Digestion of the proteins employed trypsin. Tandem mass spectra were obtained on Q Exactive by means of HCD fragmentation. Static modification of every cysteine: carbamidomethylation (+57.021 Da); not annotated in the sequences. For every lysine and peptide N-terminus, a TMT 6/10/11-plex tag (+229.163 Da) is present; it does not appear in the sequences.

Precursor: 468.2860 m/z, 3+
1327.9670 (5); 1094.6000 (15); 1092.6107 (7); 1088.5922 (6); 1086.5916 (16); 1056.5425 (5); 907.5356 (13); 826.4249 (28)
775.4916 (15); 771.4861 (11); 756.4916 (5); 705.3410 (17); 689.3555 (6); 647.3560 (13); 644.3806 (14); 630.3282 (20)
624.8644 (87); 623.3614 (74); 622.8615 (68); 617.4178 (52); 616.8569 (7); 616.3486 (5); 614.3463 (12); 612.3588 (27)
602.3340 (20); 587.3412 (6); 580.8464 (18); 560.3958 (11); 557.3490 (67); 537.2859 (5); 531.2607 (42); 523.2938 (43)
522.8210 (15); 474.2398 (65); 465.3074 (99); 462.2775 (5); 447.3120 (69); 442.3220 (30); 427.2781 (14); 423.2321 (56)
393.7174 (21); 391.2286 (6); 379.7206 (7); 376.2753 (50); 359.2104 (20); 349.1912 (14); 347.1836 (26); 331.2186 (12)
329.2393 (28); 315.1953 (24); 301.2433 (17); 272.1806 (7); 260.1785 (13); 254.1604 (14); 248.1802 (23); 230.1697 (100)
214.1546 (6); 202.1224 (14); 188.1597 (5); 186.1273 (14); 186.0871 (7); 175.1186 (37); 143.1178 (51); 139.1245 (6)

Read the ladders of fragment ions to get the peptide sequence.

Precursor m/z 468.2860, charge 3+, neutral mass 1401.836 Da.

y-ion series, C-terminus onward, starting at 19.018 (water plus a proton):
y1 376.2753: +357.2575 = K(+229.16)
y2 447.3120: +71.0367 = A
y3 560.3958: +113.0838 = L/I
y4 617.4178: +57.0220 = G
From the last y ion up to MH+: 785.43 = an open gap

Here is the b series, read from the N-terminus and starting from a proton (1.007):
b1 359.2104: +358.2031 = E with the terminal +229.16
b2 474.2398: +115.0294 = D
b3 531.2607: +57.0209 = G
b4 630.3282: +99.0675 = V

Given the precursor mass, the b ion at 630.3282 and the y ion at 617.4178 break bonds that are 156.10 apart: R

So the match is EDGVRGLAK, and its mass works out to 1401.835 Da. Telling L from I takes more than these masses.

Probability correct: 99%
Assigned peaks: 376.2753 [y(1)], 447.3120 [y(2)], 560.3958 [y(3)], 617.4178 [y(4)], 465.3074 [y(7) 2+], 522.8210 [y(8) 2+], 359.2104 [b(1)], 474.2398 [b(2)], 531.2607 [b(3)], 630.3282 [b(4)], 393.7174 [b(5) 2+], 756.4916 [y(5)-NH3], 826.4249 [b(6)-NH3], 331.2186 [a(1)], 602.3340 [a(4)], 462.2775 [prec-H2O 3+], 230.1697 [tag ion]